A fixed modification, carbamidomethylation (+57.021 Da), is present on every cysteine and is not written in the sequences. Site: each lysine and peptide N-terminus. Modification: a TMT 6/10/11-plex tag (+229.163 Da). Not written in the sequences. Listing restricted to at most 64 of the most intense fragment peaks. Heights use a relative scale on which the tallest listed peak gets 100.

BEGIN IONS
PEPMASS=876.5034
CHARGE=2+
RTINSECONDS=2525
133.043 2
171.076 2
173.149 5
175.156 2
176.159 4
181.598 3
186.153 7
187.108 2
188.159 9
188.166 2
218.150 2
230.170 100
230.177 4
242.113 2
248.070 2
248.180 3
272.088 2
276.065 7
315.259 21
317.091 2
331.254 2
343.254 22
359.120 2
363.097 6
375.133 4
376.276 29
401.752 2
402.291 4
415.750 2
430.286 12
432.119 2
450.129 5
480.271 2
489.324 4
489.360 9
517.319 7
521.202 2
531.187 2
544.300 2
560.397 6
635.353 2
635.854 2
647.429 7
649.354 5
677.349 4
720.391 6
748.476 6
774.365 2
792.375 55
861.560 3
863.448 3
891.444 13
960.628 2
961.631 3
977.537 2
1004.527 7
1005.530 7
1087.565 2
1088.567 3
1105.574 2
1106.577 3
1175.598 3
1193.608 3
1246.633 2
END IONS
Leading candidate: LSSCDVLTSAIK
Match confidence: 0.99
Other possibilities: none close
Modifications: only the fixed ones
Calculated monoisotopic mass: 1750.9905 Da
Mass error: +1.0 ppm
Intensity explained: 79%
Stretches of unproven order: none
Assigned peaks:
immonium C(cam): 133.043
intact tag: 230.170
internal-SC: 248.070
internal-CD: 276.065
a1: 315.259
b1: 343.254
internal-SCD: 363.097
internal-CDV: 375.133
y1: 376.276
a2: 402.291
b2: 430.286
internal-SSCD: 450.129
a3: 489.324
y2: 489.360
b3: 517.319
y3: 560.397
y4: 647.429
a4: 649.354
b4: 677.349
y5: 748.476
b5-H2O: 774.365
b5: 792.375
y6: 861.560
a6: 863.448
b6: 891.444
y7: 960.628
b7: 1004.527
b7 isotope: 1005.530
b8-H2O: 1087.565
b8: 1105.574

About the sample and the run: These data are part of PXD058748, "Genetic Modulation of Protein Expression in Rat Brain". Organism: Rattus norvegicus. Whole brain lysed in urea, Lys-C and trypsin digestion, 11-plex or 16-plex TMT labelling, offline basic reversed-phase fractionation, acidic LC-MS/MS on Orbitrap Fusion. Sample conditions: material: whole brain. Protease for the digest: trypsin. The fragmentation method was HCD, and the measurements were made on Orbitrap Fusion.